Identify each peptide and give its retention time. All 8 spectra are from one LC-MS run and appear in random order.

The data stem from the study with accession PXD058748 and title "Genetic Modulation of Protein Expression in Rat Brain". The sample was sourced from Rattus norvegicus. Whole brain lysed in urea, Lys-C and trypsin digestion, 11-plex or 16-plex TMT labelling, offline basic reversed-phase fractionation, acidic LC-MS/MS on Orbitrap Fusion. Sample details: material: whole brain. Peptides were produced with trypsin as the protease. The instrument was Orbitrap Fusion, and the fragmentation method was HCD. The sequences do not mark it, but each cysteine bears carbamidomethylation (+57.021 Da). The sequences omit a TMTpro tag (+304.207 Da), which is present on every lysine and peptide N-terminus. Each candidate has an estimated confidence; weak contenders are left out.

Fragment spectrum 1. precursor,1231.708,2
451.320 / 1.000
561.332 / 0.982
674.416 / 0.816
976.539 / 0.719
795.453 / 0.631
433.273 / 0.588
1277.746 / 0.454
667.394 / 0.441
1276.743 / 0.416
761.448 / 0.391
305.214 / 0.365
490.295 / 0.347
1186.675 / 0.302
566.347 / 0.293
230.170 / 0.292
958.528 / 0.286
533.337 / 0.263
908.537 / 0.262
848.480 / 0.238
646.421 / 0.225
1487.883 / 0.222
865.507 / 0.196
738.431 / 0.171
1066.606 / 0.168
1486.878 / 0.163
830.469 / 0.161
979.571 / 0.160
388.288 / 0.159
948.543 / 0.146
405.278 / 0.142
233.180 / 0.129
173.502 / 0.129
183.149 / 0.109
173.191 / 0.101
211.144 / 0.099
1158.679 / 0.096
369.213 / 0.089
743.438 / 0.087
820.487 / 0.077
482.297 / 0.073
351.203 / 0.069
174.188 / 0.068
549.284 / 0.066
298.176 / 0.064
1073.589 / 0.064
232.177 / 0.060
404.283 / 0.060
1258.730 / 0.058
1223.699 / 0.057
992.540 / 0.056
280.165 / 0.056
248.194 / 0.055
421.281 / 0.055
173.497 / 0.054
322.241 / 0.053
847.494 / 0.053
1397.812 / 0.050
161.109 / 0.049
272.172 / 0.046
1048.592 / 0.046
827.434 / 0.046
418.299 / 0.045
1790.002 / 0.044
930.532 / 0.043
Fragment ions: y1 +K 451.320, y2 +D 566.347, y3 +T 667.394, y4 +A 738.431, y5 +G 795.453, y6 +L 908.537, y7 +A 979.571, y8 +S 1066.606, y10 +PL 1276.743, y12 +PL 1486.878, b1 +Q 433.273, b2 +G 490.295, b3 +A 561.332, b4 +I 674.416, b5 +S 761.448, b6 +S 848.480, b7 +Q 976.539, b8 +P 1073.589, b9 +L 1186.675, y8-H2O 1048.592, y10-H2O 1258.730, b5-H2O 743.438, b6-H2O 830.469, b7-H2O 958.528, a1 405.278, a3 533.337, a4 646.421, a6 820.487, a7 948.543, a9 1158.679, PL-CO internal 183.149, PL internal 211.144, PLS-H2O internal 280.165, PLS internal 298.176, PLSA internal 369.213, PLPL internal 421.281, PLSAL internal 482.297, intact tag 305.214, y10 isotope 1277.746, y12 isotope 1487.883
Candidates:
1) QGAISSQPLPLSALGATDK (confidence 0.99)
Recorded at 77.0 min

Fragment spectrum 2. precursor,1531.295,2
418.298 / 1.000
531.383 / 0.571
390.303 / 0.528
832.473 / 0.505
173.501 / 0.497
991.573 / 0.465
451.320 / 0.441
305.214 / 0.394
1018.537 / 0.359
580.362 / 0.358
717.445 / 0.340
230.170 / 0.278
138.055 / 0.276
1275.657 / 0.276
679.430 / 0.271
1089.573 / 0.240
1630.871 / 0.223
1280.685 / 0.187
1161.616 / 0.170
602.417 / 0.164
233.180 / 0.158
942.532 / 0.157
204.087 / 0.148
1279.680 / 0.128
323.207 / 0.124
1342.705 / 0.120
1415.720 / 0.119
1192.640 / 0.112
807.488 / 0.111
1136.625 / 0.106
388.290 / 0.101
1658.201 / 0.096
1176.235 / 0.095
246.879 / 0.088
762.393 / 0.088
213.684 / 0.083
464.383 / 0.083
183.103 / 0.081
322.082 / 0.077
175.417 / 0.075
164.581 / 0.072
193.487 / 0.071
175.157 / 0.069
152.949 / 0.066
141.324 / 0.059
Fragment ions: y1 +K 451.320, y2 +E 580.362, y3 +V 679.430, y4 +Q 807.488, y6 +PS 991.573, y9 +GGS 1192.640, y10 +S 1279.680, b1 +I 418.298, b2 +I 531.383, b3 +A 602.417, b4 +D 717.445, b5 +D 832.473, b7 +GE 1018.537, b8 +A 1089.573, a1 390.303, intact tag 305.214, y10 isotope 1280.685
Candidates:
1) IIADDGEAANASPGPVSGGSPSQVEK (confidence 0.99)
Recorded at 48.8 min

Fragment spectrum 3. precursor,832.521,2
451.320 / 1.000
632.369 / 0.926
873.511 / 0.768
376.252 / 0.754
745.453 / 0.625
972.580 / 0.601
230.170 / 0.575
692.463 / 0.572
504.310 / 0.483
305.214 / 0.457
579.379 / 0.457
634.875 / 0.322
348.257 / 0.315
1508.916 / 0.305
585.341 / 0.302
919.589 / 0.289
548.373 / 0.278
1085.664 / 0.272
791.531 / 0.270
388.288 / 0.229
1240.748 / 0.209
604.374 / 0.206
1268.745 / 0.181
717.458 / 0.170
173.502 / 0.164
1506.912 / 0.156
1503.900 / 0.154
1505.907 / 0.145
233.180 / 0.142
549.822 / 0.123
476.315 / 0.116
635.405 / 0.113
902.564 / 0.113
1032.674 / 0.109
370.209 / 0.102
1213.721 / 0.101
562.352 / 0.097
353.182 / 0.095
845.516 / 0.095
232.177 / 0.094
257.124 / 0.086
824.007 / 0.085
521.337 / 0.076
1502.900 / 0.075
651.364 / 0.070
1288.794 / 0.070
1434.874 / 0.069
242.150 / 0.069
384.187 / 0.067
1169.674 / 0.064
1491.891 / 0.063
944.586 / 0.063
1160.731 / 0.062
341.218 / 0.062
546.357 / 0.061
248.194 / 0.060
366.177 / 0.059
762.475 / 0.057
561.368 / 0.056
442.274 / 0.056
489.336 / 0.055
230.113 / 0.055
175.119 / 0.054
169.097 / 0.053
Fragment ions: y1 +K 451.320, y2 +Q 579.379, y3 +L 692.463, y4 +V 791.531, y5 +Q 919.589, y6 +I 1032.674, y7 +Q 1160.731, y8 +Q 1288.794, b1 +A 376.252, b2 +Q 504.310, b3 +Q 632.369, b4 +I 745.453, b5 +Q 873.511, b6 +V 972.580, b7 +L 1085.664, b8 +Q 1213.721, y2-H2O 561.368, y2-NH3 562.352, y5-NH3 902.564, a1 348.257, a2 476.315, a3 604.374, a4 717.458, a5 845.516, a6 944.586, precursor-NH3²⁺ 824.007, QI internal 242.150, QQ internal 257.124, IQV internal 341.218, QQI internal 370.209, intact tag 305.214
Candidates:
1) AQQIQVLQK (confidence 0.99)
Recorded at 44.4 min

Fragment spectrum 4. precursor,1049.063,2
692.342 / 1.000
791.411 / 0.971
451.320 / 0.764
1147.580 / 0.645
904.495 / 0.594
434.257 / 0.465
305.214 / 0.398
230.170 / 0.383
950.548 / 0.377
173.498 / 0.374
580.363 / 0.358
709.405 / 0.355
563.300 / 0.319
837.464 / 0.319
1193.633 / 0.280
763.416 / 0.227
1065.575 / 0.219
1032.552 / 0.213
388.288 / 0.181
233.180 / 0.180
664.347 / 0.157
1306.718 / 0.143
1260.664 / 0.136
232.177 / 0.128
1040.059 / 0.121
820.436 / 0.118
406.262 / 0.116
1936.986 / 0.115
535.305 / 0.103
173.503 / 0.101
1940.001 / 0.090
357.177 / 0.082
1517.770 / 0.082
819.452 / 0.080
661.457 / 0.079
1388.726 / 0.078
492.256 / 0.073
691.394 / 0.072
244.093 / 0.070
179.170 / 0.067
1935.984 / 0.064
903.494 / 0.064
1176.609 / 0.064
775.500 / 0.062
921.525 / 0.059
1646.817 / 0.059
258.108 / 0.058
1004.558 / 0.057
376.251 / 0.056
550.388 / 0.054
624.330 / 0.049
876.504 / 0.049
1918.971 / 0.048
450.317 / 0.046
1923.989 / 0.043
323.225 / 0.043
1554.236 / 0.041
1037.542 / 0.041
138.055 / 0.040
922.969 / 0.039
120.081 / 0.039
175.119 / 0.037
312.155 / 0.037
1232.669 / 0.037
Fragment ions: y1 +K 451.320, y2 +E 580.363, y3 +E 709.405, y4 +Q 837.464, y5 +I 950.548, y6 +D 1065.575, y7 +Q 1193.633, y8 +I 1306.718, b1 +E 434.257, b2 +E 563.300, b3 +E 692.342, b4 +V 791.411, b5 +I 904.495, b6 +Q 1032.552, b7 +D 1147.580, b8 +I 1260.664, b9 +Q 1388.726, b10 +E 1517.770, b11 +E 1646.817, y3-H2O 691.394, y4-H2O 819.452, y4-NH3 820.436, y7-NH3 1176.609, a1 406.262, a2 535.305, a3 664.347, a4 763.416, a5 876.504, a6 1004.558, a8 1232.669, precursor-H2O²⁺ 1040.059, QD internal 244.093, QE internal 258.108, IQD internal 357.177, intact tag 305.214
Candidates:
1) EEEVIQDIQEEK (confidence 0.99)
Recorded at 61.0 min

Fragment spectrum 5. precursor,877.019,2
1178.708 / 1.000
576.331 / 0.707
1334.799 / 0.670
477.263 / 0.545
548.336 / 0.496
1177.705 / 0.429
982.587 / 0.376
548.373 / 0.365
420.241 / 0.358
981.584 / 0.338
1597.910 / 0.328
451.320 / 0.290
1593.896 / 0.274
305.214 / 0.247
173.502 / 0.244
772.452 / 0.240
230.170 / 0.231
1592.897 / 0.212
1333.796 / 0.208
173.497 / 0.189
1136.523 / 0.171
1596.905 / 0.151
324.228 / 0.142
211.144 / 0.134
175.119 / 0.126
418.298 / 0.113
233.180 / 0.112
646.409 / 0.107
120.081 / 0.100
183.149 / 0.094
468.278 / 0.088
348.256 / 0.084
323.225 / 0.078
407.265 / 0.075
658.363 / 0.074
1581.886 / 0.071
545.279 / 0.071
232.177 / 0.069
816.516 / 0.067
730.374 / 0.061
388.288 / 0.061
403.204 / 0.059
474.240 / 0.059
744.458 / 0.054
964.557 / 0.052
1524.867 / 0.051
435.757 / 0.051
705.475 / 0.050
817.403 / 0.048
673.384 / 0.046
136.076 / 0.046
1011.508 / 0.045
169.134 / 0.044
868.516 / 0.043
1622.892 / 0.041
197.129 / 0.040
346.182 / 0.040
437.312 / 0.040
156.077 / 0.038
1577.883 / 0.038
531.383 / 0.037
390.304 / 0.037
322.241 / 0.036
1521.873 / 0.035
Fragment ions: y1 +R 175.119, y4 +GGG 346.182, y5 +G 403.204, y6 +A 474.240, y7 +A 545.279, y8 +I 658.363, y11 +PLI 981.584, y13 +PV 1177.705, y15 +GV 1333.796, b1 +D 420.241, b2 +G 477.263, b3 +V 576.331, b4 +P 673.384, b5 +V 772.452, b7 +PL 982.587, y11-NH3 964.557, a3 548.336, a5 744.458, PLI internal 324.228, PVPL internal 407.265, PLII internal 437.312, intact tag 305.214
Candidates:
1) DGVPVPLIIAAGGGGR (confidence 0.99)
Recorded at 84.3 min

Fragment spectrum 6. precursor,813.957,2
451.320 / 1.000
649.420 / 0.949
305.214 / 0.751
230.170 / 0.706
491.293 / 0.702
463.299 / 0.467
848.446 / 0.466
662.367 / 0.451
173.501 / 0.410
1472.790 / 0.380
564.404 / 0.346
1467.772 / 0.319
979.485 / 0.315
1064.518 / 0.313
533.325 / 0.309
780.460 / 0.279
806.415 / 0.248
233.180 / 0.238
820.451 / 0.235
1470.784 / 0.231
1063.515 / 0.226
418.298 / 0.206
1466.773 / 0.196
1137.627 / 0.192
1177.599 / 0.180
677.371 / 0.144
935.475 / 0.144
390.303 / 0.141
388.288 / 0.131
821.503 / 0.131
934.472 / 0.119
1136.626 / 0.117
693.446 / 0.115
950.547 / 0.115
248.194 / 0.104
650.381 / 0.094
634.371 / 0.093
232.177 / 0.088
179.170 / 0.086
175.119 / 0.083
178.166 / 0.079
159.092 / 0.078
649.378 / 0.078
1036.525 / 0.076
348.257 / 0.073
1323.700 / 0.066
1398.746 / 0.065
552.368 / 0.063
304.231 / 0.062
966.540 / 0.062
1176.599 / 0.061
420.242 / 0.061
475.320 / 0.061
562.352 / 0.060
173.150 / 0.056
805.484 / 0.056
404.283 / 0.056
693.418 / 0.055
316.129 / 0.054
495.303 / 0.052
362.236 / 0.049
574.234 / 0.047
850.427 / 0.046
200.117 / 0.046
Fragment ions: y1 +K 451.320, y2 +I 564.404, y3 +E 693.446, y4 +Q 821.503, y5 +E 950.547, y6 +W 1136.626, b1 +W 491.293, b2 +W 677.371, b3 +E 806.415, b4 +Q 934.472, b5 +E 1063.515, b6 +I 1176.599, a1 463.299, a2 649.378, W immonium 159.092, intact tag 305.214
Candidates:
1) WWEQEIK (confidence 0.99)
Recorded at 68.0 min

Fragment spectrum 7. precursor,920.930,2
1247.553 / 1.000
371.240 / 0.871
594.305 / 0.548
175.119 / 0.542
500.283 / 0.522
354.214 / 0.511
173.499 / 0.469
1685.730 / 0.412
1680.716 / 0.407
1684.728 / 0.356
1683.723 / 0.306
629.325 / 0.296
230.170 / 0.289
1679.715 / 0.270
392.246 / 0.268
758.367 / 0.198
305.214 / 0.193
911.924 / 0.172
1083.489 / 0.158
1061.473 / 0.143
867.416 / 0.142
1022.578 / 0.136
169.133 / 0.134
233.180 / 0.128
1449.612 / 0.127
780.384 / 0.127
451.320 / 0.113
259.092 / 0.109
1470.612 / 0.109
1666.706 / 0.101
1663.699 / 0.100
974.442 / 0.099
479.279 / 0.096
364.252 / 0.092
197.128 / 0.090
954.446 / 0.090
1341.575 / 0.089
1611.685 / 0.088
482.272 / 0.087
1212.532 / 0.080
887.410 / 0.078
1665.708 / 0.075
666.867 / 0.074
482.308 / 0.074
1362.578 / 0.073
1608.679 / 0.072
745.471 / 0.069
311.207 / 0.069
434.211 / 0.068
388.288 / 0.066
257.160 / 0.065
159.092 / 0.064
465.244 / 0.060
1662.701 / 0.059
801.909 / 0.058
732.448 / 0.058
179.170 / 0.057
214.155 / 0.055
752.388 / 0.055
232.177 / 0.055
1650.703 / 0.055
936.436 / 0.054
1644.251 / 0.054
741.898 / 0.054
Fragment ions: y1 +R 175.119, y3 +PV 371.240, y4 +E 500.283, y5 +E 629.325, y6 +E 758.367, y7 +E 887.410, y8 +S 974.442, y9 +S 1061.473, y10 +W 1247.553, y11 +D 1362.578, y12 +S 1449.612, b1 +S 392.246, b2 +S 479.279, b3 +D 594.305, b4 +W 780.384, b5 +S 867.416, b6 +S 954.446, b7 +E 1083.489, b8 +E 1212.532, b9 +E 1341.575, b10 +E 1470.612, y2-NH3 257.160, y3-NH3 354.214, y4-H2O 482.272, b6-H2O 936.436, a1 364.252, a4 752.388, precursor-H2O²⁺ 911.924, PV-CO internal 169.133, PV internal 197.128, EE internal 259.092, W immonium 159.092, intact tag 305.214
Candidates:
1) SSDWSSEEEEPVR (confidence 0.99)
Recorded at 25.9 min

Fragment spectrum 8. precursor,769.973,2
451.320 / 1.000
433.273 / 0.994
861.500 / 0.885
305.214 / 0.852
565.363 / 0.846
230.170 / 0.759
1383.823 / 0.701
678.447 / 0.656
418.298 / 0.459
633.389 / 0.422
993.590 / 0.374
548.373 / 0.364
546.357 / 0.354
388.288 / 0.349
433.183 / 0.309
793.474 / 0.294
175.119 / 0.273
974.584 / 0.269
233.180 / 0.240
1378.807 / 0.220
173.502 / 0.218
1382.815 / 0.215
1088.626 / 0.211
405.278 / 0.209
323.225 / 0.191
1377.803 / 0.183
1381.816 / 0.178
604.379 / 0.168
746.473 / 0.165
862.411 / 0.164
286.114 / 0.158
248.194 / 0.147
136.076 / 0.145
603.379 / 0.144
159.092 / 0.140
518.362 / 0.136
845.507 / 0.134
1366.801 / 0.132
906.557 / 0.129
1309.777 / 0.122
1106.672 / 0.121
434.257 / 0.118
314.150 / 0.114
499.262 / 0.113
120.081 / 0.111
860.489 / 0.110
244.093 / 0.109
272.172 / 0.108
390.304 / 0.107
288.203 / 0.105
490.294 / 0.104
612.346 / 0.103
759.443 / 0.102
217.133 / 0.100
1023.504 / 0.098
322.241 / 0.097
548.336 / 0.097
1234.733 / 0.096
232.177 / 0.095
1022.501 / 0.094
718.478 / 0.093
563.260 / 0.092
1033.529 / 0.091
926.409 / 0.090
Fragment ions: y1 +K 451.320, y2 +N 565.363, y3 +I 678.447, y4 +D 793.474, y5 +L 906.557, y6 +S 993.590, y7 +L 1106.672, b1 +Q 433.273, b2 +L 546.357, b3 +S 633.389, b4 +L 746.473, b5 +D 861.500, b6 +I 974.584, b7 +N 1088.626, y2-NH3 548.336, a1 405.278, a2 518.362, a4 718.478, intact tag 305.214
Candidates:
1) QLSLDINK (confidence 0.99)
Recorded at 56.3 min